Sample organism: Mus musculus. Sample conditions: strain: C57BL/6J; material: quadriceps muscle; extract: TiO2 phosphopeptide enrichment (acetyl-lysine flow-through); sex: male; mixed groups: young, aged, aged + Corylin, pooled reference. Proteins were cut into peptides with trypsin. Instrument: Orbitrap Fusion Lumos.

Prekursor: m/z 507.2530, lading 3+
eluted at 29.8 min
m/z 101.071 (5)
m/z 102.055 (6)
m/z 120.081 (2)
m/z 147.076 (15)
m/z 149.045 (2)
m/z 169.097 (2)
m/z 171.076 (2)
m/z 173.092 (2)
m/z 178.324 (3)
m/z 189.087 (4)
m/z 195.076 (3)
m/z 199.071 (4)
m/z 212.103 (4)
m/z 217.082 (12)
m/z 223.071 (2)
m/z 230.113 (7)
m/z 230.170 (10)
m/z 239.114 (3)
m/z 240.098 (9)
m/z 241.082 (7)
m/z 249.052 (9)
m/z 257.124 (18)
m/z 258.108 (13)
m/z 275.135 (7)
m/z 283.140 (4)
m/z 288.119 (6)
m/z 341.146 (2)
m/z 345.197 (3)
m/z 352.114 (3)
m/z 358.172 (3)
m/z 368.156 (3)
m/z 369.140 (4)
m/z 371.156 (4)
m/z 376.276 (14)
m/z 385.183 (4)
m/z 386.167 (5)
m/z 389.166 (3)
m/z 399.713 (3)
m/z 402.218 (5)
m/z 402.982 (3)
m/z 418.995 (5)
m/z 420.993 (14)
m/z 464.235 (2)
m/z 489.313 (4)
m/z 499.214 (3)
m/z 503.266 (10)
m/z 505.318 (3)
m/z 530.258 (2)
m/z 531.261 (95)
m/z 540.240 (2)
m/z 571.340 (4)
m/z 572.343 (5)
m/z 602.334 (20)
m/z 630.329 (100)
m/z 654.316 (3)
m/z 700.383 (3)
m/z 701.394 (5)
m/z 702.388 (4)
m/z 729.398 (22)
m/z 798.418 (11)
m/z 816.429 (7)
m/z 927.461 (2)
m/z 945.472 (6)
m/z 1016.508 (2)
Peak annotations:
101.071: imm. Q
102.055: imm. E
147.076: y1
173.092: internal AT
189.087: internal SE-CO
199.071: internal SE-H2O
212.103: internal TQ-H2O
217.082: internal SE
230.113: internal TQ
230.170: intact tag
257.124: y2-H2O
258.108: y2-NH3
275.135: y2
288.119: internal SEA
345.197: b1
358.172: internal TQQ
385.183: y3-H2O
386.167: y3-NH3
389.166: internal SEAT
402.218: b2
503.266: a3
531.261: b3
602.334: a4
630.329: b4
729.398: b5
798.418: b6-H2O
816.429: b6
927.461: b7-H2O
945.472: b7
1016.508: b8
Likeliest peptide: (tmt)-DGEVVSEATQQQ, very high, 99%
PTMs: a TMT 6/10/11-plex tag on the N-terminus; Chemical formula: C59[13C]4H103N16[15N]O26; Precursor mass error: +0.5 ppm; Matched intensity: 74%; Bond coverage: 10 of 11; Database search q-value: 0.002; Taxon: Mus musculus; Neutral mass: 1518.737 Da; Specificity: one end was not made by the enzyme